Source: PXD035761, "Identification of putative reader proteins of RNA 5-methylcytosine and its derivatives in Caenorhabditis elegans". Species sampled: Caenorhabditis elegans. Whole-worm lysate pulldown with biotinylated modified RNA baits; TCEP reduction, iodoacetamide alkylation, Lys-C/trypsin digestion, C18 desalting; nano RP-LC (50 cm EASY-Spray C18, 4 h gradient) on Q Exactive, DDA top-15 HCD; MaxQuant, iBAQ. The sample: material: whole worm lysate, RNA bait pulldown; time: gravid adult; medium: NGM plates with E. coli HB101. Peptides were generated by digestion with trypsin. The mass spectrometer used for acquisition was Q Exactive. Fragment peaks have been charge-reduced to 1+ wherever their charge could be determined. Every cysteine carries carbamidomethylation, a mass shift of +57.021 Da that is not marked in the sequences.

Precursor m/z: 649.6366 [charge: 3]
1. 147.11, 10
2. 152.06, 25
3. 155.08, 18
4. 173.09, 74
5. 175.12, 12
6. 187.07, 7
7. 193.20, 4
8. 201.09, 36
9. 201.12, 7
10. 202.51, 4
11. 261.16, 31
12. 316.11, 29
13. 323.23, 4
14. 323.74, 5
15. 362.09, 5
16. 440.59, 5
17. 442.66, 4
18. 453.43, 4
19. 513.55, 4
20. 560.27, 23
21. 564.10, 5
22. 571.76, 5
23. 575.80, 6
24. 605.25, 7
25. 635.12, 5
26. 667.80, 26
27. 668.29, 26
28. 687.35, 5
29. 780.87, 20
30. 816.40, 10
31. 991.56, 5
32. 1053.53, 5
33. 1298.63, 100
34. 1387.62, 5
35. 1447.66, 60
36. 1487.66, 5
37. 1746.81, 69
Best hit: AEDALLDITREDGGDDNK (confidence 90%)
Modifications: none
Chemical formula: C78H127N23O35
Precursor mass error: +0.8 ppm
From protein: Nuclear anchorage protein 1 (anc-1, Q9N4M4)
Taxon: Caenorhabditis elegans
Observed mass: 1945.888 Da
Cleavage: one end was not made by the enzyme
Residues the ladder does not order: A1-E2, D7-D12, G13-D16
Explained peaks: a2+ at 173.09; y16+ at 1746.81; y13+ at 1447.66; b2+ at 201.09; y2+ at 261.16; b3+ at 316.11; y12++ isotope at 668.29; y12++ at 667.80; y14++ at 780.87; y1+ at 147.11; y15++ at 816.40; int DA at 187.07; y6+ at 605.25